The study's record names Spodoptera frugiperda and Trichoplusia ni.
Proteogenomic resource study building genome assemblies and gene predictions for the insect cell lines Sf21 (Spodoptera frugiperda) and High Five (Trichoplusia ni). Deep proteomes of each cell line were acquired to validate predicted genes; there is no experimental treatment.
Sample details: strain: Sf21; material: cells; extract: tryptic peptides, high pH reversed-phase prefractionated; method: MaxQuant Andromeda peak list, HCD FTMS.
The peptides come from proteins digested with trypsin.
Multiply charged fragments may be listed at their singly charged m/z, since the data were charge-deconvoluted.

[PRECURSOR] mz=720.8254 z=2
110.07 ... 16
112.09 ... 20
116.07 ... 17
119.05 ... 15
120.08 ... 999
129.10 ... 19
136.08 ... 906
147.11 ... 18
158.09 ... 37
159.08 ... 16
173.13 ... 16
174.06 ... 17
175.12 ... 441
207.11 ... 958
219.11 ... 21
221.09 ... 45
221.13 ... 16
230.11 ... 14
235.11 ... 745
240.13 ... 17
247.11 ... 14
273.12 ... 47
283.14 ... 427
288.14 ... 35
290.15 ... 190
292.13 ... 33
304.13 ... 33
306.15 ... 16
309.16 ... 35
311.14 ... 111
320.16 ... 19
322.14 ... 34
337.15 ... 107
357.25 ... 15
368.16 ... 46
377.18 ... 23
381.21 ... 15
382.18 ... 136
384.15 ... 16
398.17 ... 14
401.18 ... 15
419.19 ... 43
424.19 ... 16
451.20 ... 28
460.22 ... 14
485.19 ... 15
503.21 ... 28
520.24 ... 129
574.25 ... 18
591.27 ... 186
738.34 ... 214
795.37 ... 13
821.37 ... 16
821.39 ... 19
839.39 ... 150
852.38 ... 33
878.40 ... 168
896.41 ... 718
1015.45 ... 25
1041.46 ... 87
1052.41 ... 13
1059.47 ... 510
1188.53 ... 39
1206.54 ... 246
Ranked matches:
1. AYFYGTFATEDR 99%
Mods: none
Formula: C67H89N15O21
Error: +0.3 ppm
Intensity explained: 93%
Backbone bonds with an ion: 10 of 11
Protein match: Probable enoyl-CoA hydratase, mitochondrial (LOC126912494, A0A9R0E7R2)
Protein's organism: Spodoptera frugiperda
Residues whose order the peaks leave open: A1-Y2
Fragment assignments:
- immonium R-NH3, 112.09
- immonium F, 120.08
- immonium Y, 136.08
- y1-NH3, 158.09
- GT internal, 159.08
- y1, 175.12
- a2, 207.11
- FA internal, 219.11
- YG internal, 221.09
- b2, 235.11
- y2-NH3, 273.12
- YF-CO internal, 283.14
- GTF-H2O internal, 288.14
- y2, 290.15
- YGT-H2O internal, 304.13
- GTF internal, 306.15
- YF internal, 311.14
- TFA internal, 320.16
- YGT internal, 322.14
- FYG internal, 368.16
- GTFA internal, 377.18
- b3, 382.18
- y3-H2O, 401.18
- y3, 419.19
- y4-NH3, 503.21
- y4, 520.24
- y5-NH3, 574.25
- y5, 591.27
- y6, 738.34
- y7-H2O, 821.37
- y7, 839.39
- y8-H2O, 878.40
- y8, 896.41
- y9-H2O, 1041.46
- y9, 1059.47
- y10-H2O, 1188.53
- y10, 1206.54